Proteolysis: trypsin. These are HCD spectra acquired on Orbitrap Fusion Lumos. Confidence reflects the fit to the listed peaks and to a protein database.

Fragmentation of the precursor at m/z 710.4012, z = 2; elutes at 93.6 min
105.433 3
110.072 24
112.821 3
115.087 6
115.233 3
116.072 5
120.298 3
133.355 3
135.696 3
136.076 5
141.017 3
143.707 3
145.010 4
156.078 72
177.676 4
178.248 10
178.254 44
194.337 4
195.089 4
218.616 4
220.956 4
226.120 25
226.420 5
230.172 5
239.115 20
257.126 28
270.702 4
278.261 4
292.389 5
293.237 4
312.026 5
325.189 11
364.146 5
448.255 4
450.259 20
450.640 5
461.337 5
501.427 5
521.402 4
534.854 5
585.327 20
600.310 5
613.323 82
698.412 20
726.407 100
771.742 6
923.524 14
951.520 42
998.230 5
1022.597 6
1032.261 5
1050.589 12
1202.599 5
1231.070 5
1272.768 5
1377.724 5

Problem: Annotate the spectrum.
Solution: y1 +H (156.08); y2 +T (257.13); b2 +(+229.16)-GY (450.26); b3 +Y (613.32); b4 +L (726.41); b6 +PQ (951.52); b7 +V (1050.59); y2-18 (239.12); a3 (585.33); a4 (698.41); a6 (923.52); a7 (1022.60); PQ internal (226.12); PQV internal (325.19); H immonium (110.07); Y immonium (136.08); whole tag (230.17)

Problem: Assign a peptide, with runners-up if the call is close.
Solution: (+229.16)-GYYLPQVITH
Confidence: near certain

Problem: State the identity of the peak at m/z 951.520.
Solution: m/z 951.520 is assigned as b6, that is, the first 6 residues (GYYLPQ), charge 1+.